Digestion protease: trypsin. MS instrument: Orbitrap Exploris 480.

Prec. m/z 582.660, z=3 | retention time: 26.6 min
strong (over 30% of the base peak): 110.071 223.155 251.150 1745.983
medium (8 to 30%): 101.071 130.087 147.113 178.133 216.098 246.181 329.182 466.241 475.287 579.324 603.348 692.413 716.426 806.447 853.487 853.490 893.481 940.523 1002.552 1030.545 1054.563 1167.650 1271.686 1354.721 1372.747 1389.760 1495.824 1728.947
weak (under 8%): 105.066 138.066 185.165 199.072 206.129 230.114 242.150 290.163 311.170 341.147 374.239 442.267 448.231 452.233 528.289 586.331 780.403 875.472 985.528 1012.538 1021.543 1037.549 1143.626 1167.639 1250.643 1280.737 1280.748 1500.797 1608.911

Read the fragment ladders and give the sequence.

The precursor at m/z 582.660, charge 3+, has a neutral mass of 1744.958 Da.

Reading the y ions from the C-terminus, with water plus a proton (19.018) as the start:
y1 147.113: +128.095 = K
y2 246.181: +99.068 = V
y3 374.239: +128.058 = Q
y4 475.287: +101.048 = T
y5 603.348: +128.061 = Q
y6 716.426: +113.078 = L/I
y7 853.490: +137.064 = H
y8 940.523: +87.033 = S
y9 1054.563: +114.040 = N
y10 1167.650: +113.087 = L/I
y11 1280.737: +113.087 = L/I
y13 1495.824: +215.087 = tentatively N + T, or Q + S, order unknown
y14 1608.911: +113.087 = L/I
From the final y ion to the whole peptide (MH+): 137.05 = H

Stepping through the b ions from the N-terminus, beginning from a proton (1.007):
b2 251.150: +250.143 = tentatively H + L/I, order unknown
b4 466.241: +215.091 = tentatively N + T, or Q + S, order unknown
b5 579.324: +113.083 = L/I
b6 692.413: +113.089 = L/I
b7 806.447: +114.034 = N
b8 893.481: +87.034 = S
b9 1030.545: +137.064 = H
b10 1143.626: +113.081 = L/I
b11 1271.686: +128.060 = Q
b12 1372.747: +101.061 = T
b13 1500.797: +128.050 = Q
Beyond the last b ion, up to the whole peptide (MH+, less water): 227.16 = tentatively A + R, or K + V, order unknown

What the steps support is HL[215.091 Da]LLNSHLQTQVK; they leave the rest open. L is written for L/I.

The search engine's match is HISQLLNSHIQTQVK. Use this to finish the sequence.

215.091: SQ, 215.091 by calculation
Whole peptide: calculated 1744.958 Da, measured 1744.958.

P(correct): 0.99
Annotated peaks:
* 147.113 = y1
* 246.181 = y2
* 374.239 = y3
* 475.287 = y4
* 603.348 = y5
* 716.426 = y6
* 853.490 = y7
* 940.523 = y8
* 1054.563 = y9
* 1167.650 = y10
* 1280.737 = y11
* 1495.824 = y13
* 1608.911 = y14
* 251.150 = b2
* 466.241 = b4
* 579.324 = b5
* 290.163 = b5++
* 692.413 = b6
* 806.447 = b7
* 893.481 = b8
* 1030.545 = b9
* 1143.626 = b10
* 1271.686 = b11
* 1372.747 = b12
* 1500.797 = b13
* 130.087 = y1-NH3
* 1037.549 = y9-NH3
* 448.231 = b4-H2O
* 875.472 = b8-H2O
* 1012.538 = b9-H2O
* 1354.721 = b12-H2O
* 223.155 = a2
* 1002.552 = a9
* 216.098 = internal SQ
* 230.114 = internal QT
* 242.150 = internal QL
* 311.170 = internal ISQ-H2O
* 329.182 = internal ISQ
* 442.267 = internal ISQL
* 101.071 = imm. Q
* 110.071 = imm. H